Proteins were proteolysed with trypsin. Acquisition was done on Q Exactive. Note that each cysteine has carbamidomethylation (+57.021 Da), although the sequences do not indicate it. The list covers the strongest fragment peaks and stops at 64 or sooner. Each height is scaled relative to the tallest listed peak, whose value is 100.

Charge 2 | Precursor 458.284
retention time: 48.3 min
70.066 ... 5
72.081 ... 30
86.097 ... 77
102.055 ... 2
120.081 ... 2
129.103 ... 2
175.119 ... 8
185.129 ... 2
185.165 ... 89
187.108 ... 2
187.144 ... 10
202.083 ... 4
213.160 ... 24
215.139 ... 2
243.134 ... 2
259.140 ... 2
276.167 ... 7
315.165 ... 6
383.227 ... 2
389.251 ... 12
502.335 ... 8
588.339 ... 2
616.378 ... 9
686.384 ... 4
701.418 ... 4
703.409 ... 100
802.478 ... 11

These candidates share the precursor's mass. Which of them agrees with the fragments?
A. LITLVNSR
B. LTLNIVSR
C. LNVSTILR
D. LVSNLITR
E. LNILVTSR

Answer: D
b and y ions that find a matching peak: 3 for A, 5 for B, 3 for C, 8 for D and 2 for E.

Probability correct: 99%
Annotated peaks: V immonium = 72.081, L/I immonium = 86.097, y1 = 175.119, a2 = 185.165, internal-VS = 187.108, internal-IT-CO = 187.144, internal-SN = 202.083, b2 = 213.160, internal-IT = 215.139, y2-NH3 = 259.140, y2 = 276.167, internal-SNL = 315.165, y3 = 389.251, y4 = 502.335, y5 = 616.378, y6-NH3 = 686.384, y6 = 703.409, y7 = 802.478